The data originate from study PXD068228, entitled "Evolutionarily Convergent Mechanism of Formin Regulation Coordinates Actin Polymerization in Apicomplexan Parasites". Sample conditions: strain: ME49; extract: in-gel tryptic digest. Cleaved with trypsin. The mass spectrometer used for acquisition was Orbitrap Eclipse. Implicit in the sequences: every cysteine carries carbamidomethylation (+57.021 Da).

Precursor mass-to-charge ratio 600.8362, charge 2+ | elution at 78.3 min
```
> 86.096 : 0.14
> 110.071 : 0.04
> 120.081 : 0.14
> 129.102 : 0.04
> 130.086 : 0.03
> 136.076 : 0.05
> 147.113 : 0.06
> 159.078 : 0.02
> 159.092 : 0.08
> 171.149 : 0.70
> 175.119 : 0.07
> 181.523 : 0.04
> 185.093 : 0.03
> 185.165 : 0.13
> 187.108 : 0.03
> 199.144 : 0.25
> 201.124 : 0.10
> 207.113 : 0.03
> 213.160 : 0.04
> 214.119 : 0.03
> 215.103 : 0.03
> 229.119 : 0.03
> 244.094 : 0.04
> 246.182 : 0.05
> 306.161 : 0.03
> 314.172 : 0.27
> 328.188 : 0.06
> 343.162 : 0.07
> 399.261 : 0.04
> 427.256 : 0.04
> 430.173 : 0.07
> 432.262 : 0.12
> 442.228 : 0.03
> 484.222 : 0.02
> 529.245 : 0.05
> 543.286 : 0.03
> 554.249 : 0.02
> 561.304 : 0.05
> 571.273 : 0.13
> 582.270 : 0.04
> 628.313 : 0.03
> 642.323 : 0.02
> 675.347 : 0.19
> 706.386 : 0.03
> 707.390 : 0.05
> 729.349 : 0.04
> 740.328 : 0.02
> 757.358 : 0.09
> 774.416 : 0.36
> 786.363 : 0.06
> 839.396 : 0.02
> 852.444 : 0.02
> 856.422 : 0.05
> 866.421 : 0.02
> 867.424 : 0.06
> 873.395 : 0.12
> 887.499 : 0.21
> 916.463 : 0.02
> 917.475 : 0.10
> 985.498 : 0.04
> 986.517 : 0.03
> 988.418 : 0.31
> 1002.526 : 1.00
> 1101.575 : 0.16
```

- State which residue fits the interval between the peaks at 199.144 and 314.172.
  The residue matching the gap of 115.028 is aspartate (D), residue mass 115.027.

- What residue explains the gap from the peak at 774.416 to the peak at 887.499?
  Measured gap 113.083 versus residue mass 113.084: a match to leucine or isoleucine (L/I).

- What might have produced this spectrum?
  * VVDIVNEWVK - almost certain

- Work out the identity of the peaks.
  1002.526 is y8 | 171.149 is a2 | 774.416 is y6 | 314.172 is b3 | 199.144 is b2 | 887.499 is y7 | 675.347 is y5 | 86.096 is imm. L/I | 432.262 is y3 | 201.124 is internal DI-CO | 159.092 is imm. W | 430.173 is internal NEW | 343.162 is internal VNE | 147.113 is y1 | 529.245 is internal VNEW | 246.182 is y2 | 561.304 is y4 | 985.498 is y8-NH3 | 244.094 is internal NE | 129.102 is y1-H2O | 427.256 is b4 | 399.261 is a4 | 229.119 is internal DI | 215.103 is internal VD | 214.119 is internal VN | 130.086 is y1-NH3 | 187.108 is internal VD-CO | 442.228 is internal DIVN
Apparently also in the isolation window: VLDSGFFEMR, 2+, precursor 600.79. Ions: 175.119 is y1 | 213.160 is b2 | 306.161 is y2 | 328.188 is b3 | 582.270 is y4 | 786.363 is y6 | 873.395 is y7 | 988.418 is y8